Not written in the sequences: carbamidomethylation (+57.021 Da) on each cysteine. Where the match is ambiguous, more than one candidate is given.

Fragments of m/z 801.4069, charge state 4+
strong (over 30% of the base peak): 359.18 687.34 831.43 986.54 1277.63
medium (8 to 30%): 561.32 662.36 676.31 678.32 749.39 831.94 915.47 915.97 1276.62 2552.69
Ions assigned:
- y4+, 561.32
- y5+ +T, 662.36
- y6+ +S, 749.39
- y11+, 1276.62
- y12++ +P, 687.34
- b9+, 986.54
- b15++, 831.43
- b17++ +PA, 915.47
- y2-H2O+, 359.18
- y12-H2O++, 678.32
- internal-PM[Oxidation]VANF, 676.31
- b17++ M+1, 915.97
Possible identities:
1. RKGMDTLALPM[Oxidation]VANFPAPPTEEASTAIW[Oxidation]R (speculative)
Observed mass: 3201.598 Da

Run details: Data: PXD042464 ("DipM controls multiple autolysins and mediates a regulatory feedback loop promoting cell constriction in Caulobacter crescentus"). Organism: Caulobacter vibrioides. Conditions of this sample: strain: NA1000 derivative; material: cells; extract: anti-FLAG co-immunoprecipitation after formaldehyde crosslinking. Proteolysis: trypsin. Acquired on Q Exactive Plus with HCD.